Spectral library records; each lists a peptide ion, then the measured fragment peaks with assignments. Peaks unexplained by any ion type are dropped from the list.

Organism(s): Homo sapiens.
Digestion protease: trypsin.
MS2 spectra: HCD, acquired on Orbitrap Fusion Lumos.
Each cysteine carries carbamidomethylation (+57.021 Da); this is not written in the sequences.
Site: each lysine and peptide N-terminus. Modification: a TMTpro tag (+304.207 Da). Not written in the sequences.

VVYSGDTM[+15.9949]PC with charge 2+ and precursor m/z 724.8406
136.076, 166 "imm. Y" / 179.048, 2404 "y1" / 260.088, 158 "int SGD" /
276.101, 10000 "y2" / 305.214, 285 "cleaved tag" / 359.138, 170 "y3-CH4SO" /
376.288, 421 "a1" / 404.283, 1544 "b1" / 423.135, 111 "y3" /
475.356, 157 "a2" / 503.352, 1770 "b2" / 638.421, 216 "a3" /
666.415, 1467 "b3" / 692.840, 374 "precursor-CH4SO(2+)" / 753.447, 825 "b4" /
810.468, 323 "b5" / 925.495, 1720 "b6" / 998.547, 205 "a7" /
1008.531, 987 "b7-H2O" / 1026.541, 1809 "b7" / 1109.578, 528 "b8-CH4SO" /
1155.567, 257 "b8-H2O" / 1173.576, 572 "b8"
Probability: 0.99